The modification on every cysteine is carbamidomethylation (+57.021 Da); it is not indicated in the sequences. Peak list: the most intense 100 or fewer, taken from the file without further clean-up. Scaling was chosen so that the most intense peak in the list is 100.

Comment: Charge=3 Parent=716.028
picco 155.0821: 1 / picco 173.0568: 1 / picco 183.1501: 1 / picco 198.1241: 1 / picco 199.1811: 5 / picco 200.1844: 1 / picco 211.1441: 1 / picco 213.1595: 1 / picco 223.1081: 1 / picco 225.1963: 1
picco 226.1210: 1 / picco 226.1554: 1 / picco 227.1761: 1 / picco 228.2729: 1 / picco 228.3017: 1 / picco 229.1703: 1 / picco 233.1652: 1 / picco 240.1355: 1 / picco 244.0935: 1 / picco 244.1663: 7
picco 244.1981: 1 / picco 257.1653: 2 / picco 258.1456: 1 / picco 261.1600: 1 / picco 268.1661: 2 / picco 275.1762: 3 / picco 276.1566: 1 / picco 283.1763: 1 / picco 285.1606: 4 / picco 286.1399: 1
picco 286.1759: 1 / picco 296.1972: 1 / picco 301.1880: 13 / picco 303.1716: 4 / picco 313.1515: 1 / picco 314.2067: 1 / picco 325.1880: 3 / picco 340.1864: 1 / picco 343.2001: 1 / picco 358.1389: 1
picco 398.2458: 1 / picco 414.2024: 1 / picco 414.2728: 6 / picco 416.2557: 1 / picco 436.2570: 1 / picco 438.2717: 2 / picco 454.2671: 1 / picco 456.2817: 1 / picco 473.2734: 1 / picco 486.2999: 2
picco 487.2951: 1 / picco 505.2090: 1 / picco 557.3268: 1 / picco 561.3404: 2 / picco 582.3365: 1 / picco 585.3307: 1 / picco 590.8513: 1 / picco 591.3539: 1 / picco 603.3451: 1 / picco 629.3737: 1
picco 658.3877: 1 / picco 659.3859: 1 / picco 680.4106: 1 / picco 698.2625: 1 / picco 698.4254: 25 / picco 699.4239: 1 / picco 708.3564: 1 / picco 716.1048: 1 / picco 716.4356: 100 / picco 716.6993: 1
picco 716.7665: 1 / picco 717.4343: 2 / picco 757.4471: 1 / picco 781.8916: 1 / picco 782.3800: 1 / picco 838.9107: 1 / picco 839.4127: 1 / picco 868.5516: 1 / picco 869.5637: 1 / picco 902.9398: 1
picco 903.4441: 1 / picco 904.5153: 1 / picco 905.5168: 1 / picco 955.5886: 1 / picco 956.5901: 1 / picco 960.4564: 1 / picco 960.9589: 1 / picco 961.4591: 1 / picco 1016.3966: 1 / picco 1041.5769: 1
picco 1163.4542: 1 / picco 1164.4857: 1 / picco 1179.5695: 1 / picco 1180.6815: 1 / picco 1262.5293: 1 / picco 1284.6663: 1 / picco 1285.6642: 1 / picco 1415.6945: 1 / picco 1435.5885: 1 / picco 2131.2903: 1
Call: LLDGANFMDQHFVTAPLEK [secure]
PTMs: none
Elemental formula: C97H148N24O29S
Share of listed intensity explained: 9%
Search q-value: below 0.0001
Marked peaks: a2 at 199.1811; a2 13C at 200.1844; b2 at 227.1761; y2-18 at 258.1456; y2 at 276.1566; a3 at 314.2067; y4 at 486.2999; y5 at 557.3268; y6 at 658.3877; y6 13C at 659.3859; y12^2 at 708.3564; y7 at 757.4471; y13^2 at 781.8916; y14^2 at 838.9107; y14^2 13C at 839.4127; y16^2 at 902.9398; y16^2 13C at 903.4441; y8 at 904.5153; y8 13C at 905.5168; y17^2 at 960.4564; y17^2 13C at 960.9589; y17^2 13C2 at 961.4591; y9 at 1041.5769; y11 at 1284.6663; y11 13C at 1285.6642; y12 at 1415.6945

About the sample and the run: This one is from Bombyx mori. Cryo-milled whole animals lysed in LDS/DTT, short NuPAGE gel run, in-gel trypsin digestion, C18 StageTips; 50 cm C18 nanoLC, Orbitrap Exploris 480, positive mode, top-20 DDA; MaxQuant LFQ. Proteins were proteolysed with trypsin. Run on Orbitrap Exploris 480, fragmented with HCD.